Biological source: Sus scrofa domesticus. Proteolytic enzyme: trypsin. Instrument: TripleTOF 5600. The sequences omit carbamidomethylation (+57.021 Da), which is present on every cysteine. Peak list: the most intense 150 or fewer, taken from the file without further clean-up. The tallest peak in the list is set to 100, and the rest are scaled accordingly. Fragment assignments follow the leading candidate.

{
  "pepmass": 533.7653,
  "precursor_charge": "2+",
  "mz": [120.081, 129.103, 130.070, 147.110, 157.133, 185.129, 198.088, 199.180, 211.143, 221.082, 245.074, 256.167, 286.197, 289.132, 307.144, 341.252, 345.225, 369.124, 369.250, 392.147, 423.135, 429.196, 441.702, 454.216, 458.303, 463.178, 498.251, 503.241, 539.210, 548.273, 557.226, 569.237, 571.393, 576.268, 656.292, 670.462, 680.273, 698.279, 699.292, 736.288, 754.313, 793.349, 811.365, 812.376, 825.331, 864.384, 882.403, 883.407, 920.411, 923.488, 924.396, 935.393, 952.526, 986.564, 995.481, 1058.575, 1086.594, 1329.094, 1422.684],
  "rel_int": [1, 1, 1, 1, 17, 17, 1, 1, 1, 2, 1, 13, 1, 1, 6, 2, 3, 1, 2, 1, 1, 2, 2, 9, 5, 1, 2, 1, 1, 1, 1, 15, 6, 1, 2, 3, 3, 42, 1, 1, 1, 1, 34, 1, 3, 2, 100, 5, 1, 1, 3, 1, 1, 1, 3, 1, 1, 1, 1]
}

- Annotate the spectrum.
  120.081 = imm(F), 129.103 = y1-H2O, 157.133 = a2, 185.129 = b2, 256.167 = b3, 289.132 = y2-H2O, 307.144 = y2, 369.250 = b4, 392.147 = int EDF, 423.135 = int DFC, 429.196 = int AIED, 441.702 = y7(2+), 454.216 = y3, 498.251 = y8(2+), 569.237 = y4, 680.273 = y5-H2O, 698.279 = y5, 793.349 = y6-H2O, 811.365 = y6, 864.384 = y7-H2O, 882.403 = y7, 883.407 = y7 M+1, 920.411 = b8, 995.481 = y8

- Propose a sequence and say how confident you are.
  1. ALAIEDFCK: firm, 99%

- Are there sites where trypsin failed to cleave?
  The peptide contains none.

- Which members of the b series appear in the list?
  b2, b3, b4 and b8.